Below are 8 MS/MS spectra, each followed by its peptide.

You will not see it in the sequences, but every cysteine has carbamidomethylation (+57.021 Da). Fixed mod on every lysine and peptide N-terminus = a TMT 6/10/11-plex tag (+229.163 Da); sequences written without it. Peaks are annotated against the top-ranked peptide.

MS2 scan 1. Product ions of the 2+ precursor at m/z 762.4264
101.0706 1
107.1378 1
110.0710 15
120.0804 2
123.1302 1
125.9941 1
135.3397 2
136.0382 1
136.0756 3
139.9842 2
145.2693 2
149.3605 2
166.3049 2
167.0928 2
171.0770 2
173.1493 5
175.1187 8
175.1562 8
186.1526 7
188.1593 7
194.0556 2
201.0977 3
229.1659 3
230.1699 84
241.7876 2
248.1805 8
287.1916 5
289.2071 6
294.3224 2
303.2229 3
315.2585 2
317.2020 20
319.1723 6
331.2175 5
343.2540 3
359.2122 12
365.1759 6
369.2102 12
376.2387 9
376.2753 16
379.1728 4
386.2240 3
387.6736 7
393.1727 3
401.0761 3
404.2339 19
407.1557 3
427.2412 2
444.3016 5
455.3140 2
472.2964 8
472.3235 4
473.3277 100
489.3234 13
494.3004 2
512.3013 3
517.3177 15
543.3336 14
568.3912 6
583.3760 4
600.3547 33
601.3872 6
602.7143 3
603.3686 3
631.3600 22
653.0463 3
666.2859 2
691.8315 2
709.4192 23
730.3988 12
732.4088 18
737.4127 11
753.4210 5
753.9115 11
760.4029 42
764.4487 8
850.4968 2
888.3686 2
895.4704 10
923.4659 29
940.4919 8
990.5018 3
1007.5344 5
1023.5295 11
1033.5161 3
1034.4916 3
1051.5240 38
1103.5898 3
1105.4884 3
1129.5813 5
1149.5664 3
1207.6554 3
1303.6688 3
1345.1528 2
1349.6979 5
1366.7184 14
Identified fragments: 376.2753 (y1 +K), 473.3277 (y2 +P), 601.3872 (y3 +Q), 764.4487 (y4 +Y), 1007.5344 (y6 +NE), 1207.6554 (y8 +SL), 317.2020 (b1 +S), 404.2339 (b2 +S), 517.3177 (b3 +L), 631.3600 (b4 +N), 760.4029 (b5 +E), 923.4659 (b6 +Y), 1051.5240 (b7 +Q), 455.3140 (y2-H2O), 583.3760 (y3-H2O), 990.5018 (y6-NH3), 1103.5898 (y7-NH3), 386.2240 (b2-H2O), 1033.5161 (b7-H2O), 1034.4916 (b7-NH3), 289.2071 (a1), 376.2387 (a2), 489.3234 (a3), 603.3686 (a4), 732.4088 (a5), 895.4704 (a6), 1023.5295 (a7), 753.4210 (precursor-H2O++), 753.9115 (precursor-NH3++), 407.1557 (internal-NEY), 101.0706 (imm Q), 136.0756 (imm Y), 230.1699 (tag ion)
Candidate: SSLNEYQPK
ID confidence: near certain
Could also be: none
Modifications: only the fixed ones; Calculated monoisotopic mass: 1522.8397 Da; Explained intensity: 60%; Backbone bonds with an ion: 8 of 8; From protein: Nesprin-1 (Syne1, Q6ZWR6); Residues: 6740-6748; Taxon: Mus musculus; Measured neutral mass: 1522.838 Da

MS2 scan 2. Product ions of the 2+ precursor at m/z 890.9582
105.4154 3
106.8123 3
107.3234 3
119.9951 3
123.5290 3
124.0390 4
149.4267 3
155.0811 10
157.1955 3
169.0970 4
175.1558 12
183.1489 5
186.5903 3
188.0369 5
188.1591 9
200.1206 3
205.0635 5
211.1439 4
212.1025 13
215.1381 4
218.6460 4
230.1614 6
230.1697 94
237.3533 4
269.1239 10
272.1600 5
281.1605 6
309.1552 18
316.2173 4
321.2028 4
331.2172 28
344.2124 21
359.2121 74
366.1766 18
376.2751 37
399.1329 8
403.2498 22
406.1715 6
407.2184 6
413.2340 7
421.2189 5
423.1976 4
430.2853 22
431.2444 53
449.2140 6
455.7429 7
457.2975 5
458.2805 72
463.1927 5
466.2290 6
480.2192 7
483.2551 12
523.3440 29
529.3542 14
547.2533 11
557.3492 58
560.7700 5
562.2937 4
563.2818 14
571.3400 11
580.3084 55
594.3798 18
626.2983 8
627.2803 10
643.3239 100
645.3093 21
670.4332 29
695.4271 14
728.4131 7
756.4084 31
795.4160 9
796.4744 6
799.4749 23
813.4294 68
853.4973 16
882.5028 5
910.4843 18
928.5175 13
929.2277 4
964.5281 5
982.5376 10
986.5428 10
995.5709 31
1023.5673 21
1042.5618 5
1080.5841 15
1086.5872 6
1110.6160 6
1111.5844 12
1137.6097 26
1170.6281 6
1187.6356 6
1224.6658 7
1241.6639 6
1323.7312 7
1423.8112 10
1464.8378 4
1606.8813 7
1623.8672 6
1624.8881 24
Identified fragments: 547.2533 (y5), 344.2124 (b1 +N), 431.2444 (b2 +S), 643.3239 (b4 +PD), 756.4084 (b5 +L), 813.4294 (b6 +G), 910.4843 (b7 +P), 1023.5673 (b8 +I), 1080.5841 (b9 +G), 1137.6097 (b10 +G), 215.1381 (y2-CH4SO), 272.1600 (y3-CH4SO), 483.2551 (y5-CH4SO), 580.3084 (y6-CH4SO), 627.2803 (y6-NH3), 413.2340 (b2-H2O), 626.2983 (b4-NH3), 795.4160 (b6-H2O), 316.2173 (a1), 403.2498 (a2), 728.4131 (a5), 995.5709 (a8), 212.1025 (internal-GGP), 269.1239 (internal-PNG), 309.1552 (internal-PPN), 366.1766 (internal-GPPN), 230.1697 (tag ion)
Candidate: NSPDLGPIGGPPNGM[Oxidation]L
ID confidence: near certain
Could also be: none
Modifications: oxidation on M15; Calculated monoisotopic mass: 1779.9028 Da; Explained intensity: 46%; Backbone bonds with an ion: 10 of 15; From protein: Pumilio homolog 2 (Pum2, Q80U58); Residues: 1051-1066; Taxon: Mus musculus; Measured neutral mass: 1779.902 Da

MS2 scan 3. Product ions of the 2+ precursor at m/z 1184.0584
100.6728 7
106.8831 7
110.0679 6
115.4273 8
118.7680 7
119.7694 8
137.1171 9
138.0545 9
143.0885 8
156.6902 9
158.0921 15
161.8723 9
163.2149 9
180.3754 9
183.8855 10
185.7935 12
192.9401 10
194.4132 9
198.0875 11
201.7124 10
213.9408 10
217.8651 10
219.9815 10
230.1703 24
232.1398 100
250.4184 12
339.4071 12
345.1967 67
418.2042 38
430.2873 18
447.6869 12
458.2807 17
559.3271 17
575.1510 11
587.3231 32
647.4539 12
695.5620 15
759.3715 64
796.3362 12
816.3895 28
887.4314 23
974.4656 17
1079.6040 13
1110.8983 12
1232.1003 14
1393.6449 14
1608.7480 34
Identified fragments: 232.1398 (y2 +GR), 418.2042 (y4 +AD), 1608.7480 (y17), 345.1967 (b1 +D), 458.2807 (b2 +L), 587.3231 (b3 +E), 759.3715 (b5 +GD), 816.3895 (b6 +G), 887.4314 (b7 +A), 974.4656 (b8 +S), 158.0921 (y1-NH3), 430.2873 (a2), 559.3271 (a3), 230.1703 (tag ion)
Candidate: DLEGDGASSSSSATIVQDADGR
ID confidence: very likely
Could also be: none
Modifications: only the fixed ones; Calculated monoisotopic mass: 2366.1036 Da; Explained intensity: 59%; Backbone bonds with an ion: 9 of 21; From protein: Nesprin-2 (Syne2, Q6ZWQ0); Residues: 4137-4158; Taxon: Mus musculus; Measured neutral mass: 2366.102 Da

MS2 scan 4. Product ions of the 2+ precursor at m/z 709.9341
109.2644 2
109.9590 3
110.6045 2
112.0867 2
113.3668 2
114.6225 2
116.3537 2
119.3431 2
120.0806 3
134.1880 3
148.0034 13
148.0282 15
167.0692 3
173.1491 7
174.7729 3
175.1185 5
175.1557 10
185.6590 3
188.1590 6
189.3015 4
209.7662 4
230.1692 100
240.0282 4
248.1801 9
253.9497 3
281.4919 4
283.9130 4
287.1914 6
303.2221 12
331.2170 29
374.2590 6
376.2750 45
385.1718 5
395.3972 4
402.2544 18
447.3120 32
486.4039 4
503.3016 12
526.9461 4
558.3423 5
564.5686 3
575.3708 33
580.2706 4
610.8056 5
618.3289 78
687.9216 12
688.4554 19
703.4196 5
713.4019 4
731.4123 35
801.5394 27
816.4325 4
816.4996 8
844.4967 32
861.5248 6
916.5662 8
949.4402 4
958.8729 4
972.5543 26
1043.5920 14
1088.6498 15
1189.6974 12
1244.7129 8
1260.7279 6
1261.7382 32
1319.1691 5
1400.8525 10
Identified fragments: 376.2750 (y1 +K), 447.3120 (y2 +A), 575.3708 (y3 +Q), 688.4554 (y4 +L), 801.5394 (y5 +L), 916.5662 (y6 +D), 1088.6498 (y8 +AT), 331.2170 (b1 +T), 402.2544 (b2 +A), 503.3016 (b3 +T), 618.3289 (b4 +D), 731.4123 (b5 +L), 844.4967 (b6 +L), 972.5543 (b7 +Q), 1043.5920 (b8 +A), 558.3423 (y3-NH3), 713.4019 (b5-H2O), 303.2221 (a1), 374.2590 (a2), 703.4196 (a5), 816.4996 (a6), 230.1692 (tag ion)
Candidate: TATDLLQAK
ID confidence: near certain
Could also be: none
Modifications: only the fixed ones; Calculated monoisotopic mass: 1417.8546 Da; Explained intensity: 68%; Backbone bonds with an ion: 8 of 8; From protein: A-kinase anchor protein 9 (Akap9, Q70FJ1); Residues: 245-253; Taxon: Mus musculus; Measured neutral mass: 1417.854 Da

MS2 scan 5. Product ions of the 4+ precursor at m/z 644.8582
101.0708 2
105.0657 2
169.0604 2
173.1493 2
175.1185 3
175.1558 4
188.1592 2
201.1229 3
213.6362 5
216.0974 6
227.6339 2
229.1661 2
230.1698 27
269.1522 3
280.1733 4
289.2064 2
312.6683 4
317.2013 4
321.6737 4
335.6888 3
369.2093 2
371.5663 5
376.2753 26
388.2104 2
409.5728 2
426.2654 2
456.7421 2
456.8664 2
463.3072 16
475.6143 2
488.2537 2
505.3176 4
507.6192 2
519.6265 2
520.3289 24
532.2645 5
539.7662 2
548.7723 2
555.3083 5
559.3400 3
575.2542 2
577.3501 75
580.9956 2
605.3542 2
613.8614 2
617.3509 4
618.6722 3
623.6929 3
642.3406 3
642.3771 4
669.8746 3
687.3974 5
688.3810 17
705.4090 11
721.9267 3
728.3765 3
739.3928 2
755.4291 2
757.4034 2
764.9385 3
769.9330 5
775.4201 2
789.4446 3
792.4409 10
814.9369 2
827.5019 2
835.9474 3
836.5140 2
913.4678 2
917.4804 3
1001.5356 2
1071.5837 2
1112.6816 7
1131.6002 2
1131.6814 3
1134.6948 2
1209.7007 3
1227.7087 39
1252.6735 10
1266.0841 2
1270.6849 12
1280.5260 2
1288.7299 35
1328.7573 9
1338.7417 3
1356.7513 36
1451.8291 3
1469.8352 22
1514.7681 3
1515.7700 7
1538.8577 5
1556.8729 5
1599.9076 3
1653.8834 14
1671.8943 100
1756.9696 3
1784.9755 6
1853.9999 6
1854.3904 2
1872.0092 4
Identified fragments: 376.2753 (y1 +K), 463.3072 (y2 +S), 520.3289 (y3 +G), 577.3501 (y4 +G), 705.4090 (y5 +Q), 792.4409 (y6 +S), 317.2013 (b1 +S), 227.6339 (b2++ +H), 555.3083 (b3 +T), 642.3406 (b4 +S), 321.6737 (b4++), 755.4291 (b5 +L), 1112.6816 (b6 +K), 371.5663 (b6+++), 1227.7087 (b7 +D), 1356.7513 (b8 +E), 1469.8352 (b9 +L), 1556.8729 (b10 +S), 519.6265 (b10+++), 1671.8943 (b11 +D), 1784.9755 (b12 +I), 1872.0092 (b13 +S), 559.3400 (y4-H2O), 280.1733 (y4-H2O++), 687.3974 (y5-H2O), 688.3810 (y5-NH3), 775.4201 (y6-NH3), 388.2104 (y6-NH3++), 269.1522 (b3-H2O++), 312.6683 (b4-H2O++), 369.2093 (b5-H2O++), 1209.7007 (b7-H2O), 605.3542 (b7-H2O++), 1338.7417 (b8-H2O), 669.8746 (b8-H2O++), 1451.8291 (b9-H2O), 1538.8577 (b10-H2O), 769.9330 (b10-H2O++), 1653.8834 (b11-H2O), 1853.9999 (b13-H2O), 289.2064 (a1), 426.2654 (a2), 1328.7573 (a8), 201.1229 (internal-SL), 216.0974 (internal-SQ), 101.0708 (imm Q), 230.1698 (tag ion)
Candidate: SHTSLKDELSDISQGGSK
ID confidence: near certain
Could also be: none
Modifications: only the fixed ones; Calculated monoisotopic mass: 2575.4062 Da; Explained intensity: 74%; Backbone bonds with an ion: 17 of 17; Measured neutral mass: 2575.404 Da

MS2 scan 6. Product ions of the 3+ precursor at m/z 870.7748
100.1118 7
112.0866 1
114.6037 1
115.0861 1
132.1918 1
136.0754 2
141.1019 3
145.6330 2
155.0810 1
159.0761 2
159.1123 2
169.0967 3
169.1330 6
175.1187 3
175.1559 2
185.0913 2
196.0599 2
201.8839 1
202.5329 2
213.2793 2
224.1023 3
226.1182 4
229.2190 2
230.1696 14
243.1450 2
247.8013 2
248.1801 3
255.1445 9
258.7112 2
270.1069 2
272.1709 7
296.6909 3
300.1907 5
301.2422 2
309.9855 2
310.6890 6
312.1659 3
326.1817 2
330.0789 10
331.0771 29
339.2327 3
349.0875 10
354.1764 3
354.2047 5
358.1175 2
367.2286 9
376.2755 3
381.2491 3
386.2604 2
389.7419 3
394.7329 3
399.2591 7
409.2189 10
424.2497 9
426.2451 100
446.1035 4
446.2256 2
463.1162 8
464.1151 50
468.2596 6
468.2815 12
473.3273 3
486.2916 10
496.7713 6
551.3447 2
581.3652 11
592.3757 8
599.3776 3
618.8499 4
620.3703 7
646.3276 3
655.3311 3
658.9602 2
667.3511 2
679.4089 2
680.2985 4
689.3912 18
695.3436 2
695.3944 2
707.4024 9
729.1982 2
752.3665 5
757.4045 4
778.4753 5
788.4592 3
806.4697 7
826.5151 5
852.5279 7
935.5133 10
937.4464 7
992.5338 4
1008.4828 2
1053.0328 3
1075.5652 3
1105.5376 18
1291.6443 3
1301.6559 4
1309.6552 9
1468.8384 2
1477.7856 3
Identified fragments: 175.1187 (y1 +R), 272.1709 (y2 +P), 426.2451 (y4 +PG), 695.3436 (y7 +PGD), 752.3665 (y8 +G), 937.4464 (y10 +GQ), 1008.4828 (y11 +A), 1105.5376 (y12 +P), 1301.6559 (y14 +PV), 367.2286 (b1 +H), 424.2497 (b2 +G), 620.3703 (b4 +PV), 310.6890 (b4++), 707.4024 (b5 +S), 354.2047 (b5++), 806.4697 (b6 +V), 935.5133 (b7 +E), 468.2596 (b7++), 992.5338 (b8 +G), 496.7713 (b8++), 1309.6552 (b11 +TTD), 655.3311 (b11++), 255.1445 (y2-NH3), 312.1659 (y3-NH3), 409.2189 (y4-NH3), 689.3912 (b5-H2O), 788.4592 (b6-H2O), 394.7329 (b6-H2O++), 1075.5652 (b9-H2O), 1291.6443 (b11-H2O), 646.3276 (b11-H2O++), 339.2327 (a1), 592.3757 (a4), 679.4089 (a5), 778.4753 (a6), 141.1019 (internal-PA-CO), 155.0810 (internal-GP), 159.0761 (internal-GT), 169.0967 (internal-PA), 226.1182 (internal-PAG), 270.1069 (internal-PGD), 354.1764 (internal-PAGQ), 112.0866 (imm R-NH3), 230.1696 (tag ion)
Candidate: HGPVSVEGTTDPVPAGQGPGDPGPR
ID confidence: near certain
Could also be: none
Modifications: only the fixed ones; Calculated monoisotopic mass: 2609.3037 Da; Explained intensity: 56%; Backbone bonds with an ion: 16 of 24; Measured neutral mass: 2609.303 Da

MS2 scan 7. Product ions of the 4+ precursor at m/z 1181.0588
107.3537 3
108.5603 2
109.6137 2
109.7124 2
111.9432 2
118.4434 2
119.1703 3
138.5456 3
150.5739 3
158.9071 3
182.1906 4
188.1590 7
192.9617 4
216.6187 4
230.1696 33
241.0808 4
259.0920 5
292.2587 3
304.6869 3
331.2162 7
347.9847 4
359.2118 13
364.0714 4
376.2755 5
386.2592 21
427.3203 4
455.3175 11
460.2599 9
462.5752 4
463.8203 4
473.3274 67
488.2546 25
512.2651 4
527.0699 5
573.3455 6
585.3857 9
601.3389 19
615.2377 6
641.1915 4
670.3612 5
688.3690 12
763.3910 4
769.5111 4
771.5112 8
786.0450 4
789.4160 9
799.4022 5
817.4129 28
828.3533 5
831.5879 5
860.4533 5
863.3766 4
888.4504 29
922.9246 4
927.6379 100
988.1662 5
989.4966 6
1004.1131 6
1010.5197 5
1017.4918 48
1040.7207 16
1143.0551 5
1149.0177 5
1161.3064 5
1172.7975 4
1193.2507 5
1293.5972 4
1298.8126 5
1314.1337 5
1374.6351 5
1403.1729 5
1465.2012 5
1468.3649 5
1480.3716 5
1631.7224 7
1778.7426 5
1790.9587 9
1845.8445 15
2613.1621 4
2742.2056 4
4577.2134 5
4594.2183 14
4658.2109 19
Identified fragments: 376.2755 (y1 +K), 473.3274 (y2 +P), 927.6379 (y4 +PK), 1040.7207 (y5 +I), 585.3857 (y6++ +E), 1298.8126 (y7 +E), 359.2118 (b1 +E), 488.2546 (b2 +E), 601.3389 (b3 +I), 688.3690 (b4 +S), 817.4129 (b5 +E), 888.4504 (b6 +A), 1017.4918 (b7 +E), 1631.7224 (b15), 922.9246 (b17++ +GR), 1149.0177 (b21++), 2613.1621 (b24 +STQ), 2742.2056 (b25 +E), 455.3175 (y2-H2O), 670.3612 (b4-H2O), 799.4022 (b5-H2O), 331.2162 (a1), 460.2599 (a2), 573.3455 (a3), 789.4160 (a5), 860.4533 (a6), 989.4966 (a7), 241.0808 (internal-EE-H2O), 259.0920 (internal-EE), 230.1696 (tag ion)
Candidate: EEISEAEPGGGSSGDGRPPEESTQEM[Oxidation]M[Oxidation]EEEEEIPKPK
ID confidence: near certain
Could also be: none
Modifications: oxidation on M26 and oxidation on M27; Calculated monoisotopic mass: 4720.2100 Da; Explained intensity: 64%; Backbone bonds with an ion: 18 of 36; From protein: Eukaryotic peptide chain release factor GTP-binding subunit ERF3A (Gspt1, Q8R050); Residues: 162-198; Taxon: Mus musculus; Measured neutral mass: 4720.206 Da

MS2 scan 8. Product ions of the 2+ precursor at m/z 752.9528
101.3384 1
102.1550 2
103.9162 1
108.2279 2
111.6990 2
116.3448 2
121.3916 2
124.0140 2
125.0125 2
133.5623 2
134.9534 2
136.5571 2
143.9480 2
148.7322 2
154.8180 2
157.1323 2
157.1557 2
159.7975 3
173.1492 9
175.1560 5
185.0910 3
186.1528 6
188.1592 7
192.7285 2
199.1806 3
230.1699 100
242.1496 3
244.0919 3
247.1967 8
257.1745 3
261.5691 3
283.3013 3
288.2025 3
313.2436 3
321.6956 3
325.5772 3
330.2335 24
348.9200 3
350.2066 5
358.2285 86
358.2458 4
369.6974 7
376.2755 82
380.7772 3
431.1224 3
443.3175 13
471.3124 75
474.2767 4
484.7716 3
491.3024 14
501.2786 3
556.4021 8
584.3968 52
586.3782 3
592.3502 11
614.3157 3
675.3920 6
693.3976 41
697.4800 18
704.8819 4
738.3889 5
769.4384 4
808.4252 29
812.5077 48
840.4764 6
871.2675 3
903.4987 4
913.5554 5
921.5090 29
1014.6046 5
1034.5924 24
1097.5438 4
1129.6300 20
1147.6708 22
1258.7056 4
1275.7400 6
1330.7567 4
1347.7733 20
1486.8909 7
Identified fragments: 376.2755 (y1 +K), 491.3024 (y2 +D), 592.3502 (y3 +T), 693.3976 (y4 +T), 808.4252 (y5 +D), 921.5090 (y6 +L), 1034.5924 (y7 +L), 1147.6708 (y8 +L), 358.2285 (b1 +Q), 471.3124 (b2 +L), 584.3968 (b3 +L), 697.4800 (b4 +L), 812.5077 (b5 +D), 913.5554 (b6 +T), 1014.6046 (b7 +T), 1129.6300 (b8 +D), 474.2767 (y2-NH3), 675.3920 (y4-H2O), 903.4987 (y6-H2O), 330.2335 (a1), 443.3175 (a2), 556.4021 (a3), 230.1699 (tag ion)
Candidate: QLLLDTTDK
ID confidence: near certain
Could also be: none
Modifications: only the fixed ones; Calculated monoisotopic mass: 1503.8914 Da; Explained intensity: 78%; Backbone bonds with an ion: 8 of 8; From protein: Spectrin beta chain (Sptbn2, Q68FG2); Residues: 1901-1909; Taxon: Mus musculus; Measured neutral mass: 1503.891 Da

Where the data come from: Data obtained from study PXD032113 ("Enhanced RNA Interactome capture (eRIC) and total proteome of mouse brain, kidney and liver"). The sample is from Mus musculus. Ex vivo enhanced RNA interactome capture (eRIC) was used to define the RNA-bound proteomes of mouse brain, kidney and liver, comparing UV-crosslinked organ cryosections with non-crosslinked controls and with the total proteome input. The proteins underwent trypsin digestion. The spectra were recorded on Orbitrap Fusion Lumos.